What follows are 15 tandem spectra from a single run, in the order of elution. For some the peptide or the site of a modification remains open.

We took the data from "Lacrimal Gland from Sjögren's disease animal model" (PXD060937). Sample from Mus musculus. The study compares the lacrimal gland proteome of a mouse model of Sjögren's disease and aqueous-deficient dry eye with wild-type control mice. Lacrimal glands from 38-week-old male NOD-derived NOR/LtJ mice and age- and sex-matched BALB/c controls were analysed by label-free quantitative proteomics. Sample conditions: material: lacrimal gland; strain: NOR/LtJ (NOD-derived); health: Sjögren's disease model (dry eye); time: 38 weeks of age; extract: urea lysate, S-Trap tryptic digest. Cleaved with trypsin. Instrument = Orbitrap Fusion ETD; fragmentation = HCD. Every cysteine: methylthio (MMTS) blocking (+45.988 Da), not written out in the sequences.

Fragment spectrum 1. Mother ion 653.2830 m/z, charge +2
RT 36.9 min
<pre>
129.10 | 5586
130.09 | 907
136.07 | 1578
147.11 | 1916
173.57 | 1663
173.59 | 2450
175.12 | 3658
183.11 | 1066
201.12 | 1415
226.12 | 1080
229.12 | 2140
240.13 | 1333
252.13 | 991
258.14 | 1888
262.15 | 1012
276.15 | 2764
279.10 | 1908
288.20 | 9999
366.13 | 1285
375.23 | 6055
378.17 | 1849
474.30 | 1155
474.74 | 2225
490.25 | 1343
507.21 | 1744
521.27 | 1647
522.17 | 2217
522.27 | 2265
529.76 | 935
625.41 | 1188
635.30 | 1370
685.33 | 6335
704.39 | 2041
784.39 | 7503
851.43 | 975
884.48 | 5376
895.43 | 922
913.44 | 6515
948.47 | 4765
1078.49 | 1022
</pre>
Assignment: CDKEVYFAER (0.99)
Residues the ladder does not order: C1-D2, F7-E9
Peak annotations: Imm-Y = 136.07 | y1 = 175.12 | y8^2 = 521.27 | b4 = 522.17 | y4 = 522.27 | y5 = 685.33 | y6 = 784.39 | y7-H2O = 895.43 | y7 = 913.44

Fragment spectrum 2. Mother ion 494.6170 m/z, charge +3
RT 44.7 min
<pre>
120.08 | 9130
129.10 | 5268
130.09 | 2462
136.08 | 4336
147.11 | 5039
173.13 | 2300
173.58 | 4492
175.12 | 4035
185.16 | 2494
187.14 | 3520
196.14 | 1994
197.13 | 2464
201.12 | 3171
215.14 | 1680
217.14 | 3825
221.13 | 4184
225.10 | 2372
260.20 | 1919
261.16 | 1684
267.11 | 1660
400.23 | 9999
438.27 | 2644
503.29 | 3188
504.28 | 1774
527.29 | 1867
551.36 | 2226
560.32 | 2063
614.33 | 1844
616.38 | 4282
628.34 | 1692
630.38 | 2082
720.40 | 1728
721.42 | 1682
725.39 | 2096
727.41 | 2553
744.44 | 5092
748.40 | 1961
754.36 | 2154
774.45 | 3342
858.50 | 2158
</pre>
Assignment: LVSHLTSQLNELK (0.90)
Residues the ladder does not order: L1-S7, N10-E11
Peak annotations: y1-NH3 = 130.09 | y1 = 147.11 | a2 = 185.16 | y2 = 260.20 | y4 = 503.29 | y5 = 616.38 | y6-NH3 = 727.41 | y6 = 744.44

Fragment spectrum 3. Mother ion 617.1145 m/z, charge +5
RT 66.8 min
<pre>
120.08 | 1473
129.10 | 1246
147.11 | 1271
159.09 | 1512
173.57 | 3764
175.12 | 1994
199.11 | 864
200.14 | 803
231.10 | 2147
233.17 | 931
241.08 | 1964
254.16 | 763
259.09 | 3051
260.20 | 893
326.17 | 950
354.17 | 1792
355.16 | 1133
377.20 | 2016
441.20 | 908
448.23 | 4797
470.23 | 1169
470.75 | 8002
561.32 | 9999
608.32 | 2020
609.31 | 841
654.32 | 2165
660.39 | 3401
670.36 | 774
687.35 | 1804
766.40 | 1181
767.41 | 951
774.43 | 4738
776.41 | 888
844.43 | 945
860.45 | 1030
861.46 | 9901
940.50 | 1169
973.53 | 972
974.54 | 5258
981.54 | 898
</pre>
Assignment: IPEQSVLLLHACAHNPTGVDPRPEQWK (0.60)
Peak annotations: y1-H2O = 129.10 | y1 = 147.11 | Imm-W = 159.09 | y7^2 = 470.75 | y5 = 687.35 | y7 = 940.50

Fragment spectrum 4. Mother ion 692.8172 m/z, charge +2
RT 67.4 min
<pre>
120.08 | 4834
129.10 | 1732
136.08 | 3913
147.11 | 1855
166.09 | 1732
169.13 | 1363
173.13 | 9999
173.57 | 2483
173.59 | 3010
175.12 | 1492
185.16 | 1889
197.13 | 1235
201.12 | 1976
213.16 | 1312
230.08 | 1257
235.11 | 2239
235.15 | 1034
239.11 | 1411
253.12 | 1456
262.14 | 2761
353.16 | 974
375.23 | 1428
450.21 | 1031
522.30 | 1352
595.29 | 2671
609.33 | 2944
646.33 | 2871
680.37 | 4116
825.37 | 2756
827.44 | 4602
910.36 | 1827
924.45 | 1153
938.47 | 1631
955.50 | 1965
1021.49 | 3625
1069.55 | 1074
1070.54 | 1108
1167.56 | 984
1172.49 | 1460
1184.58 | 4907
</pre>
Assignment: LVYVCDPVMGDK (0.99)
Residues the ladder does not order: L1-V2, Y3-V4, C5-D6, P7-V8, M9-G10
Peak annotations: y1-H2O = 129.10 | Imm-Y = 136.08 | y1 = 147.11 | a2 = 185.16 | b2 = 213.16 | y2 = 262.14 | y4 = 450.21 | y6 = 646.33 | y8 = 910.36 | y10 = 1172.49

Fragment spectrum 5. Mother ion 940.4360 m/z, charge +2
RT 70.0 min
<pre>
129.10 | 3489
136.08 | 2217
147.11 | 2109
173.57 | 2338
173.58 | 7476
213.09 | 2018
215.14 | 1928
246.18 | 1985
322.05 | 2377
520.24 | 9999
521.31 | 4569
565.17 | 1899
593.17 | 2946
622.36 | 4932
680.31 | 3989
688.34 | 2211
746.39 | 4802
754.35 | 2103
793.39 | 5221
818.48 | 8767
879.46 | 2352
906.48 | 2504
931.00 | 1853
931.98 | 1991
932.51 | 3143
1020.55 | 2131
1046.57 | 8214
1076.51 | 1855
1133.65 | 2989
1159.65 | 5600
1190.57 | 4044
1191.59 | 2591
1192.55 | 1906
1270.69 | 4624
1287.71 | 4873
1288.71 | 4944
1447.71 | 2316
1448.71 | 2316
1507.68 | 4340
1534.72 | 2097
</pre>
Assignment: GDCDGVQINNPVTFQVK (0.99)
Residues the ladder does not order: G1-C3, D4-V6, P11-V12, F14-Q15
Peak annotations: y1-H2O = 129.10 | y1 = 147.11 | y2 = 246.18 | b3 = 322.05 | y4 = 521.31 | a6 = 565.17 | b6 = 593.17 | y5 = 622.36 | y7 = 818.48 | y8 = 932.51 | y9 = 1046.57 | y10 = 1159.65 | y11-NH3 = 1270.69 | y11 = 1287.71 | y11 isotope = 1288.71

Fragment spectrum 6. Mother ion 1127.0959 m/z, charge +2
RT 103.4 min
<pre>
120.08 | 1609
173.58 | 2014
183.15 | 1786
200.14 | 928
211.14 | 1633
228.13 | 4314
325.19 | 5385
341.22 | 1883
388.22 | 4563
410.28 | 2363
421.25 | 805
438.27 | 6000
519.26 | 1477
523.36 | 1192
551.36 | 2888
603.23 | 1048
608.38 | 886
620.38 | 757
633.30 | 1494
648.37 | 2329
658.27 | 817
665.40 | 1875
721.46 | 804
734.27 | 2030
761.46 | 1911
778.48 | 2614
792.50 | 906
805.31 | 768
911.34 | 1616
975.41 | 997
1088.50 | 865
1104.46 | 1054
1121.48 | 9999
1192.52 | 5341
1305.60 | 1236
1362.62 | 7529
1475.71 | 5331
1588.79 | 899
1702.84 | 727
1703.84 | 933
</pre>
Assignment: LNLPINIIGLAPLCENMPSGK (0.99)
Residues the ladder does not order: L1-N2, P12-L13, C14-E15, P18-K21
Peak annotations: internal LP-CO = 183.15 | a2 = 200.14 | internal LP = 211.14 | b2 = 228.13 | internal NLP = 325.19 | b3 = 341.22 | y4 = 388.22 | a4 = 410.28 | b4-NH3 = 421.25 | b4 = 438.27 | y5 = 519.26 | a5 = 523.36 | b5 = 551.36 | internal PLCEN = 603.23 | internal PINIIG = 608.38 | y6 = 633.30 | b6-NH3 = 648.37 | b6 = 665.40 | internal PLCENM = 734.27 | b7-NH3 = 761.46 | b7 = 778.48 | y8 = 911.34 | y10-NH3 = 1104.46 | y10 = 1121.48 | y11 = 1192.52 | y12 = 1305.60 | y13 = 1362.62 | y14 = 1475.71 | y15 = 1588.79 | y16 = 1702.84 | y16 isotope = 1703.84

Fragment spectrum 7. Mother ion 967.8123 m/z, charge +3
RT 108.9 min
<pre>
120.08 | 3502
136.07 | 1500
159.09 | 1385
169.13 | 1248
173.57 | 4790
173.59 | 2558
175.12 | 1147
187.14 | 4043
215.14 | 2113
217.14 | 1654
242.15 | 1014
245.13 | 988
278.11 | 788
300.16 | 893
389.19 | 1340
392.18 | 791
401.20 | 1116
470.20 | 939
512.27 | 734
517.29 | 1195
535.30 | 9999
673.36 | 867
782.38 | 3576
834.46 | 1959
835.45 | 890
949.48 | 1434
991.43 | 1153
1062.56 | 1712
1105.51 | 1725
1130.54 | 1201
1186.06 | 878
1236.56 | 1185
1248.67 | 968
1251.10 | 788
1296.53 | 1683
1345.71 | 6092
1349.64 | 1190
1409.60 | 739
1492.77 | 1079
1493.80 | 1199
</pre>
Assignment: IMSSPWGEMYNIFPSVLDWIPGPHK (0.90)
Residues the ladder does not order: I1-M2, S3-N11, S15-V16, W19-I20, P21-K25
Peak annotations: Imm-F = 120.08 | Imm-Y = 136.07 | Imm-W = 159.09 | a2 = 217.14 | b2 = 245.13 | internal YN = 278.11 | internal PGPH = 389.19 | internal PWGE = 470.20 | y5 = 535.30 | y12^2 = 673.36 | y7 = 834.46 | y8 = 949.48 | y9 = 1062.56 | y11 = 1248.67 | b11 = 1296.53 | y12 = 1345.71 | b12 = 1409.60 | y13 = 1492.77
Likely also present: TLADLQLEYLDLYLMHWPYAFER (3+), giving y1 = 175.12 | b2 = 215.14 | b4 = 401.20 | y6 = 782.38 | y8 = 1105.51 | y10 = 1349.64

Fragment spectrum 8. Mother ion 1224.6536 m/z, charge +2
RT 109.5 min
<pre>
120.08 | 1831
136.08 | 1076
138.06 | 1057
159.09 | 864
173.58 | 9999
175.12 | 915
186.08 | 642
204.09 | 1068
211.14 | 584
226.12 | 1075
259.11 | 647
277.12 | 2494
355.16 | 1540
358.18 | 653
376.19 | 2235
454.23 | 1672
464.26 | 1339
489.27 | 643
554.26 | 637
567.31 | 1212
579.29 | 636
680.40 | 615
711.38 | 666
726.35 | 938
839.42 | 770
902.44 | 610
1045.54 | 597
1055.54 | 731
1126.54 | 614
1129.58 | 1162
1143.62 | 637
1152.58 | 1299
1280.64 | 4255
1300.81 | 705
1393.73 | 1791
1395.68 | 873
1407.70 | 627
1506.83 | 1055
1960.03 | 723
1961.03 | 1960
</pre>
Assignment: EFVIPQEVILGAGQQLFDFAAR (0.99)
Residues the ladder does not order: E1-F2, P5-V8, G11-A12, G13-L16, F19-A21
Peak annotations: Imm-F = 120.08 | y1 = 175.12 | internal IP = 211.14 | internal PQ = 226.12 | b2-H2O = 259.11 | b2 = 277.12 | internal PQE = 355.16 | b3-H2O = 358.18 | b3 = 376.19 | internal PQEV = 454.23 | y4 = 464.26 | b4 = 489.27 | internal PQEVI = 567.31 | y5 = 579.29 | internal PQEVIL = 680.40 | y6 = 726.35 | y10 = 1152.58 | y12 = 1280.64 | y13 = 1393.73 | y14 = 1506.83 | y18 = 1960.03

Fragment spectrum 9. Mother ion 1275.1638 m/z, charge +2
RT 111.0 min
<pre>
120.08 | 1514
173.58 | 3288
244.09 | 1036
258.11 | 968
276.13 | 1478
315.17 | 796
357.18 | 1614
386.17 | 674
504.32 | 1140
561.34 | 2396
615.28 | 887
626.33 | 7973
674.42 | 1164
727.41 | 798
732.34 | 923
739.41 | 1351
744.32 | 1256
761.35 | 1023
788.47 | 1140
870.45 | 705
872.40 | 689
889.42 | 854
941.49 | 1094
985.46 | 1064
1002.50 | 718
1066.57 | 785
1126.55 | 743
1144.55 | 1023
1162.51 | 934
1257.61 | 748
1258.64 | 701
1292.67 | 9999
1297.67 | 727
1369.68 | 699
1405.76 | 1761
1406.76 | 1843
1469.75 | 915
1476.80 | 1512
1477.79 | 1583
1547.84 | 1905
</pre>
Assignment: QDIFQEQLAAIPEFMNLGPLFK (0.99)
Residues the ladder does not order: Q1-D2, F4-E6, P12-E13, F14-M15, P19-K22
Peak annotations: Imm-F = 120.08 | b2 = 244.09 | internal QE = 258.11 | internal FQ = 276.13 | b3 = 357.18 | internal QEQ = 386.17 | y4 = 504.32 | y5 = 561.34 | b5-NH3 = 615.28 | y6 = 674.42 | internal PEFMNL = 732.34 | b6-NH3 = 744.32 | b6 = 761.35 | y7 = 788.47 | b7 = 889.42 | b8-NH3 = 985.46 | b8 = 1002.50 | y9 = 1066.57 | b10-H2O = 1126.55 | b10 = 1144.55 | y11 = 1292.67 | y12 = 1405.76 | y12 isotope = 1406.76 | y13 = 1476.80 | y13 isotope = 1477.79 | y14 = 1547.84
Likely also present: AALIMQVLQLTADQIAMLPPEQR (2+), giving y5 = 626.33 | b7 = 727.41 | y6 = 739.41 | y7 = 870.45 | y8 = 941.49 | y13 = 1469.75

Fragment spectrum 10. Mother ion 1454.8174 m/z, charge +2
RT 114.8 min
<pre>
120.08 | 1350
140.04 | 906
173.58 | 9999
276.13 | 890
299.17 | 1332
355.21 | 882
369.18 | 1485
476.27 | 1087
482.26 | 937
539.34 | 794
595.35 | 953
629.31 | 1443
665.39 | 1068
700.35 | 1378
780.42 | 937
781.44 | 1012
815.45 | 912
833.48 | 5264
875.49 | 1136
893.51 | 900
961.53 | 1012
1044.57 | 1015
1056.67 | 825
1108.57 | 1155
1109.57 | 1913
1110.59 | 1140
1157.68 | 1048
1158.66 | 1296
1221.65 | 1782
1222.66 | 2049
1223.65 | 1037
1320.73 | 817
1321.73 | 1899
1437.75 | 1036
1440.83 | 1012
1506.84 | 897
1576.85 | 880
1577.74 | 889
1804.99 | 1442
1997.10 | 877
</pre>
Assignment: ALGGIGPVDLLVNNAALVIM(ox)QPFLEVTK (0.90)
Residues the ladder does not order: A1-G4, I5-V8, L11-L17, P22-L24, E25-K28
Peak annotations: Imm-F = 120.08 | b4 = 299.17 | internal GPVD = 369.18 | y4 = 476.27 | b8 = 665.39 | b9 = 780.42 | y7-H2O = 815.45 | y7 = 833.48 | b10-H2O = 875.49 | b10 = 893.51 | y8 = 961.53 | y9-CH4SO = 1044.57 | y9 = 1108.57 | y10 = 1221.65 | y10 isotope = 1222.66 | y11 = 1320.73

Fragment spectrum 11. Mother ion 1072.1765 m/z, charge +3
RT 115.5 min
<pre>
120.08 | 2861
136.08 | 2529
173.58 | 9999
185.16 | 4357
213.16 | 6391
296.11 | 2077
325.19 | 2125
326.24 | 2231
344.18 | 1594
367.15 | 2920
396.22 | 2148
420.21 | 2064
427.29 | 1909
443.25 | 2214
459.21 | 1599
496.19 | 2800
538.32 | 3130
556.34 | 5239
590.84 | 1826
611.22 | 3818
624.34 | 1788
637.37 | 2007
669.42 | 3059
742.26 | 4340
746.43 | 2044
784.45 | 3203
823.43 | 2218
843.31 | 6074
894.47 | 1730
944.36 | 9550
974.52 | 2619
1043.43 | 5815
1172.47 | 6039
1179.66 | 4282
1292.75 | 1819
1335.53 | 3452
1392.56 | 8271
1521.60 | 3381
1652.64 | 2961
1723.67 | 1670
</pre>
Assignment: VIITEIDPINALQAAMEGYEVTTMDEACK (0.99)
Residues the ladder does not order: V1-I2, P8-A11, Q13-A14, C28-K29
Peak annotations: Imm-Y = 136.08 | a2 = 185.16 | b2 = 213.16 | y2 = 296.11 | internal PIN = 325.19 | b3 = 326.24 | internal ITE = 344.18 | y3 = 367.15 | internal PINA = 396.22 | b4 = 427.29 | internal TEID = 459.21 | y4 = 496.19 | b5-H2O = 538.32 | b5 = 556.34 | y5 = 611.22 | internal PINALQ = 637.37 | b6 = 669.42 | y6 = 742.26 | b7 = 784.45 | y7 = 843.31 | y8 = 944.36 | y9 = 1043.43 | y10 = 1172.47 | b11 = 1179.66 | b12 = 1292.75 | y11 = 1335.53 | y12 = 1392.56 | y13 = 1521.60 | y14 = 1652.64 | y15 = 1723.67

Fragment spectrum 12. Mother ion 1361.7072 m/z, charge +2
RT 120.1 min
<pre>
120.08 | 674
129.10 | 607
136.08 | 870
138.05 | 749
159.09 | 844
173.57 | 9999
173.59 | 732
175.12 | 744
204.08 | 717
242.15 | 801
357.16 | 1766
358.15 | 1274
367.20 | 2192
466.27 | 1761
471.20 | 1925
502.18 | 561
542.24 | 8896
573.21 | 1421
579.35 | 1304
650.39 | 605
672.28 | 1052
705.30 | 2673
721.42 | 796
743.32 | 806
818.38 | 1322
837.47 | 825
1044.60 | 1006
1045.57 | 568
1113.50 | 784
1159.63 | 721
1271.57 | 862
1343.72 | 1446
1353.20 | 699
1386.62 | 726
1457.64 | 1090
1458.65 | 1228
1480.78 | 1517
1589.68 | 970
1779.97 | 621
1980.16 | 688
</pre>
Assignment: DDEAAAVALSSLVHALDELNMVAIVR (0.90)
Residues the ladder does not order: D1-A5, L9-S10, S11-V13, A15-L16, E18-V25
Peak annotations: y1 = 175.12 | b5 = 502.18 | b6 = 573.21 | b7 = 672.28 | b8 = 743.32 | y9 = 1044.60 | y10 = 1159.63 | y12 = 1343.72 | prec-NH3^2 = 1353.20 | y13 = 1480.78 | y16 = 1779.97

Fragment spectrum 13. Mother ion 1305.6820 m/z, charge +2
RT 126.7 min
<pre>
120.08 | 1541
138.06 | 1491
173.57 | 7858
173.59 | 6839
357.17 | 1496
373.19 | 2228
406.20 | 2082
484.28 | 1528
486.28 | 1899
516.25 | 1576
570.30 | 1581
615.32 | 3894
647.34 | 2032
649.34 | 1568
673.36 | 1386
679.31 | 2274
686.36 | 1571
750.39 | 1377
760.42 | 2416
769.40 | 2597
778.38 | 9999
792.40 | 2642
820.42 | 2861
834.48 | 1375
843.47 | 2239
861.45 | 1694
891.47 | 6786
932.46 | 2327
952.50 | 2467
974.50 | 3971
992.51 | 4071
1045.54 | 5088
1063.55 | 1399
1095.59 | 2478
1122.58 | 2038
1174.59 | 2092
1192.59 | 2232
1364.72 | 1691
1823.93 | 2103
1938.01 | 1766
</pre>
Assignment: VGYTPGVLTDATAELAVSLLLTTCR (0.60)
Peak annotations: y8 = 952.50 | y21^2 = 1095.59 | y10 = 1122.58 | y12 = 1364.72 | y17 = 1823.93

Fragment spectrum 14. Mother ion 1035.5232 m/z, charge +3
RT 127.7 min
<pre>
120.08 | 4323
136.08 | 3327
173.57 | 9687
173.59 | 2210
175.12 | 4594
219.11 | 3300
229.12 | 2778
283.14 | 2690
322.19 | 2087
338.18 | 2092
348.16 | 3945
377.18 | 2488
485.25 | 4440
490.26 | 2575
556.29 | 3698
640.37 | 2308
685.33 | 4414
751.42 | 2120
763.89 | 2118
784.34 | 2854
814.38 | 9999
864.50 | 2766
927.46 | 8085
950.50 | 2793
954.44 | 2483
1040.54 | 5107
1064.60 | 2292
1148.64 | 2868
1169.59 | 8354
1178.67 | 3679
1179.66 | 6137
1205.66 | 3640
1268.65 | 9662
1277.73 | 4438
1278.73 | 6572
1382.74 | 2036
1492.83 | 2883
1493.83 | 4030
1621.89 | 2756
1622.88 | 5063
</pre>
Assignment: YFPVSSLGVLQEDSSNIVELLEEAFYR (0.90)
Residues the ladder does not order: Y1-V9, L10-I17
Peak annotations: Imm-F = 120.08 | Imm-Y = 136.08 | y1 = 175.12 | internal AF = 219.11 | internal VE = 229.12 | a2 = 283.14 | y2 = 338.18 | internal EAF = 348.16 | y3 = 485.25 | y4 = 556.29 | y5 = 685.33 | y6 = 814.38 | y7 = 927.46 | b9 = 950.50 | y8 = 1040.54 | y9 = 1169.59 | y10 = 1268.65

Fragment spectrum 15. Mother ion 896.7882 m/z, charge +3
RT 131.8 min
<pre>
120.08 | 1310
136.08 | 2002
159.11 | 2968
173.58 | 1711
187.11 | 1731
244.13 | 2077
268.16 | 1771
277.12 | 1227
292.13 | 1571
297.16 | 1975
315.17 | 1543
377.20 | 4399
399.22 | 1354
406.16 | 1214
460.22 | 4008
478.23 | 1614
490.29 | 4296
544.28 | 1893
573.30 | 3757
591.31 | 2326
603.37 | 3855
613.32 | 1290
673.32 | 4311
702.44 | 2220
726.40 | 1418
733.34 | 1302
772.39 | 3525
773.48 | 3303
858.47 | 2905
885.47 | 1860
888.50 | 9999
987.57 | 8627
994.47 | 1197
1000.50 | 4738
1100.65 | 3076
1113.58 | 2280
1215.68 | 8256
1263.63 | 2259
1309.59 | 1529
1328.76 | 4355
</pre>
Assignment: VPGIVLAEMLGEGIWEDLSECLIR (0.60)
Peak annotations: y8 = 994.47 | y10 = 1309.59
Likely also present: SVGAYLPAVFEEVLDLVDAVILTEK (3+), giving b2 = 187.11 | b3 = 244.13 | b4 = 315.17 | y3 = 377.20 | b5 = 478.23 | y4 = 490.29 | b6 = 591.31 | y5 = 603.37 | y6 = 702.44 | y7 = 773.48 | b9 = 858.47 | y8 = 888.50 | y9 = 987.57 | y10 = 1100.65 | y11 = 1215.68 | b12 = 1263.63 | y12 = 1328.76